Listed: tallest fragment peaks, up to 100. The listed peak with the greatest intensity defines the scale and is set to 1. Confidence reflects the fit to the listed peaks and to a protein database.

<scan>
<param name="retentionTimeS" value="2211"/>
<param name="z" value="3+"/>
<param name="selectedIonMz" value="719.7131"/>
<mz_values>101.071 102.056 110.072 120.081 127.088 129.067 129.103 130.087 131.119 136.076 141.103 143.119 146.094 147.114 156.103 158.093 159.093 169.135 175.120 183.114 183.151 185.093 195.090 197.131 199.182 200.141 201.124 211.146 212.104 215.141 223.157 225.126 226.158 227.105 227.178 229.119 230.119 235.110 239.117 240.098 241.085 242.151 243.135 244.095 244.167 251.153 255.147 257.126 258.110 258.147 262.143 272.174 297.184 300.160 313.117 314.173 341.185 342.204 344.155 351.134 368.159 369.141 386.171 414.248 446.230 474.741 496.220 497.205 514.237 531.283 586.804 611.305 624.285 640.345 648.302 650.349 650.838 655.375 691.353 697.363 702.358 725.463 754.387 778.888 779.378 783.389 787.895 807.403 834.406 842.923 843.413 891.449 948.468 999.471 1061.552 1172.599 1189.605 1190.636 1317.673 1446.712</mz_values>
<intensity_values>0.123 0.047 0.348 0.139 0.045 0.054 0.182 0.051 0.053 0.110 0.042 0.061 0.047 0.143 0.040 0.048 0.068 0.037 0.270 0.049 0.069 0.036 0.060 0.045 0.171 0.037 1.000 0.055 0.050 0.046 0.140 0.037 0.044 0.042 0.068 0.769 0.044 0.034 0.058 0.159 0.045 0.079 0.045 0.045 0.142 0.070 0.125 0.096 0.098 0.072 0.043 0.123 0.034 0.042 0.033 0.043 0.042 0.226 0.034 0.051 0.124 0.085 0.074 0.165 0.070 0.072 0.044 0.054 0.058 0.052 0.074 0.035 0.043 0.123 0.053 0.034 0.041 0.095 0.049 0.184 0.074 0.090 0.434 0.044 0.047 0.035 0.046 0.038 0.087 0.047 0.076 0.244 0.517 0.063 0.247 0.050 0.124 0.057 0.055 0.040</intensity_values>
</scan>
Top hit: DILLQQQ(deam)QQLGHGGPEAAPR (confidence 65%) or DILLQQ(deam)QQQLGHGGPEAAPR (confidence 20%) or DILLQQQQ(deam)QLGHGGPEAAPR (confidence 5%)
From protein: Interferon regulatory factor 2-binding protein 2 (IRF2BP2, Q7Z5L9); Species: Homo sapiens; Observed mass: 2156.117 Da
Identified fragments (top candidate):
- 101.071: imm(Q)
- 102.056: imm(E)
- 110.072: imm(H)
- 158.093: y1-NH3
- 175.120: y1
- 195.090: internal-GH
- 199.182: internal-IL-CO
- 201.124: a2
- 212.104: internal-GGP
- 227.105: internal-PE
- 227.178: internal-IL
- 229.119: b2
- 242.151: internal-LQ
- 255.147: y2-NH3
- 257.126: internal-QQ
- 258.110: internal-QQ(deam)
- 272.174: y2
- 342.204: b3
- 386.171: internal-QQQ(deam)
- 414.248: y4
- 446.230: y9 2+
- 474.741: y10 2+
- 531.283: y11 2+
- 586.804: y12-NH3 2+
- 640.345: y6
- 697.363: y7
- 754.387: y8
- 778.888: y15-H2O 2+
- 779.378: y15-NH3 2+
- 787.895: y15 2+
- 842.923: y16-H2O 2+
- 843.413: y16-NH3 2+
- 891.449: y9
- 948.468: y10
- 1061.552: y11
- 1172.599: y12-NH3
- 1189.605: y12
- 1317.673: y13
- 1446.712: y14

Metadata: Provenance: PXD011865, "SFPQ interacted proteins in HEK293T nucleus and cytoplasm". Biological source: Homo sapiens. Conditions of this sample: strain: HEK293T; material: cytoplasmic fraction; extract: anti-SFPQ immunoprecipitation. Enzymatic digestion was performed using trypsin. Precursors were fragmented using HCD; instrument: LTQ Orbitrap Elite.